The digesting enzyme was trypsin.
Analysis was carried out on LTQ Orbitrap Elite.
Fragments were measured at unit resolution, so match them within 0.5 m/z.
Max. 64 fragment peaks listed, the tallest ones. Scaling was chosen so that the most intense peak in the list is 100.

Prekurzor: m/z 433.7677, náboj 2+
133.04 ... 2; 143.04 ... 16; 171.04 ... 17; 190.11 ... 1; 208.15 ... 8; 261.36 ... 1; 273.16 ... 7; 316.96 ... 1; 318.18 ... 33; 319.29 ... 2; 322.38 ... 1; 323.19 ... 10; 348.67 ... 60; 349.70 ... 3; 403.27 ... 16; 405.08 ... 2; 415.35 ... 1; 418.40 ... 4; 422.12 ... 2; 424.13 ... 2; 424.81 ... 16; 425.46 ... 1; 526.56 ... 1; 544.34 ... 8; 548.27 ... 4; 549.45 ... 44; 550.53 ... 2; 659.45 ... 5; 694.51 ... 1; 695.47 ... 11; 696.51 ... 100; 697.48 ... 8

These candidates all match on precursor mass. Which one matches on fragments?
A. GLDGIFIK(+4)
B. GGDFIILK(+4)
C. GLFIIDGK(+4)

Answer: C, GLFIIDGK(+4). b and y ion matches: 4 for A, 2 for B and 10 for C.

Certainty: firm
Explained peaks: 143.04 a2, 171.04 b2, 208.15 y2, 318.18 b3, 323.19 y3, 348.67 y6 2+, 403.27 a4, 418.40 y4-H2O, 424.81 precursor-H2O 2+, 544.34 b5, 549.45 y5, 550.53 y5 iso1, 659.45 b6, 696.51 y6, 697.48 y6 iso1